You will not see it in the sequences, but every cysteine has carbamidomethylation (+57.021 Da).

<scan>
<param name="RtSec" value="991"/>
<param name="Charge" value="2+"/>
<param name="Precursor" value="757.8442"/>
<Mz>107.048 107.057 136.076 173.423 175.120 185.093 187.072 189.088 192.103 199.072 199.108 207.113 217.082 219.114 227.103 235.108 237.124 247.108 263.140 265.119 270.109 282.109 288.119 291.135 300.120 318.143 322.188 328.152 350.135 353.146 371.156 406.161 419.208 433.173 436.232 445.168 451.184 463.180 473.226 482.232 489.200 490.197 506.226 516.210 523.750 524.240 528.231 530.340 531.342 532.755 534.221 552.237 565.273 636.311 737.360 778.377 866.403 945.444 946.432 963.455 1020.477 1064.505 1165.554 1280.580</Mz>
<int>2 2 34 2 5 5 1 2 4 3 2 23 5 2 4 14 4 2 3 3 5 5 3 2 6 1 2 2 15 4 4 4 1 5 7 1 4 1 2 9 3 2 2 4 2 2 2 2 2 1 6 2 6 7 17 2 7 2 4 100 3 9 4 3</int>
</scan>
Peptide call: YADTTPETAENFR [0.99]
Mods: none | Chemical formula: C65H95N17O25 | Calculated monoisotopic mass: 1513.6685 Da | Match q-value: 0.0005 | Source protein: Peptidyl-prolyl cis-trans isomerase CYP19-1 (CYP19-1, Q38900) | Residues: 26-38 | Neutral mass: 1513.674 Da | Termini: one end was not made by the enzyme | Residues the ladder does not order: Y1-A2
Fragment annotation: 136.08 -> imm Y | 175.12 -> y(1) | 187.07 -> int AD | 189.09 -> int DT-CO | 199.07 -> int DT-H2O | 199.11 -> int TP | 207.11 -> a(2) | 217.08 -> int DT | 227.10 -> int PE | 235.11 -> b(2) | 270.11 -> int ADT-H2O | 288.12 -> int ADT | 322.19 -> y(2) | 328.15 -> int TPE | 350.14 -> b(3) | 419.21 -> y(3)-NH3 | 433.17 -> b(4)-H2O | 436.23 -> y(3) | 451.18 -> b(4) | 473.23 -> y(8)-H2O^2 | 482.23 -> y(8)^2 | 523.75 -> y(9)-H2O^2 | 524.24 -> y(9)-NH3^2 | 528.23 -> int PETAE | 532.76 -> y(9)^2 | 534.22 -> b(5)-H2O | 552.24 -> b(5) | 565.27 -> y(4) | 636.31 -> y(5) | 737.36 -> y(6) | 866.40 -> y(7) | 945.44 -> y(8)-H2O | 946.43 -> y(8)-NH3 | 963.46 -> y(8) | 1064.51 -> y(9) | 1165.55 -> y(10) | 1280.58 -> y(11)

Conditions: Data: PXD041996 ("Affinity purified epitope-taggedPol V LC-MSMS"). The sample comes from Arabidopsis thaliana. Sample conditions: strain: T87 cell line; material: cultured cells; genotype: stably expressing 3xFLAG-10xHis-NRPE1 and GFP; extract: anti-FLAG affinity purified Pol V complex; medium: JPL3 medium. Proteins were cut into peptides with trypsin. Instrument: Q Exactive (fragmentation by HCD).